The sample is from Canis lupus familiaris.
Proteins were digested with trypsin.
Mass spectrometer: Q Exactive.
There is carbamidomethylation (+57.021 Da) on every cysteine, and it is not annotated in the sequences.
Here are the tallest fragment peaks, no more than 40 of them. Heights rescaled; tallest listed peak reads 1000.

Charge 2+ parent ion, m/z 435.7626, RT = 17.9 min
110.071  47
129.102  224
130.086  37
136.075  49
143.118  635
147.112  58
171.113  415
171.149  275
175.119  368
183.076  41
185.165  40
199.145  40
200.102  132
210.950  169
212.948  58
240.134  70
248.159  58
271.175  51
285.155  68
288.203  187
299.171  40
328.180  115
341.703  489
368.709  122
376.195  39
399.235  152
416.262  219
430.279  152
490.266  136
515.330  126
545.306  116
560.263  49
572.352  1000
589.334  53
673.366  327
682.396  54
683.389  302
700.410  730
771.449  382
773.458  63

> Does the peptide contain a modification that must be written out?
Modifications to report: none.

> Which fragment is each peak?
175.12 is y1; 288.20 is y2; 416.26 is y3; 515.33 is y4; 572.35 is y5; 700.41 is y6; 771.45 is y7; 171.11 is b2; 299.17 is b3; 399.24 is y3-NH3; 683.39 is y6-NH3; 143.12 is a2; 271.18 is a3; 200.10 is internal-AQ; 285.16 is internal-QGV

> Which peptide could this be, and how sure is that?
VAQGVQLR [0.99]

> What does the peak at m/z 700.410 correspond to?
m/z 700.410 represents y6, namely the last 6 residues (QGVQLR), charge 1+.